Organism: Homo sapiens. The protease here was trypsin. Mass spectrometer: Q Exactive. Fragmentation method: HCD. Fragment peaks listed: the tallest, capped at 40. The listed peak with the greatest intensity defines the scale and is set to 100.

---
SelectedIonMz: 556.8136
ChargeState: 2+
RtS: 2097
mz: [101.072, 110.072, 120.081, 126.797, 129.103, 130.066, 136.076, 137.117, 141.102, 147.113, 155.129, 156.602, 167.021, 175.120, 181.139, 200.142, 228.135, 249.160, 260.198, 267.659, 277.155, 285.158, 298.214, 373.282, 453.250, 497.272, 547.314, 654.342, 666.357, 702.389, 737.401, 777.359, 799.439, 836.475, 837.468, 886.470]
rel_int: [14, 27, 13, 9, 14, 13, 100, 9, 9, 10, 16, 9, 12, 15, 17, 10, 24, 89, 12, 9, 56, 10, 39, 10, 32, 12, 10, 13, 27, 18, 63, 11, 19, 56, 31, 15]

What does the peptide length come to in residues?
A total of 10 residues.

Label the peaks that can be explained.
181.14 [y1], 453.25 [y4], 666.36 [y6], 737.40 [y7], 836.48 [y8], 277.16 [b2], 267.66 [y5-H2O^2], 249.16 [a2], 285.16 [int(VAN)], 136.08 [Y immonium]

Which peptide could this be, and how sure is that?
LYVANVGTNR[+6.0201]
Confidence in the match: 99%

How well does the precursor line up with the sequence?
From the calculated m/z, 556.8113, an error of +4.1 ppm follows.

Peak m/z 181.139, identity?
The m/z 181.139 peak is y1, meaning the last residue (R), charge 1+.

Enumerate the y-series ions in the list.
y1, y4, y6, y7 and y8.

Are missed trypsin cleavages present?
No site was missed.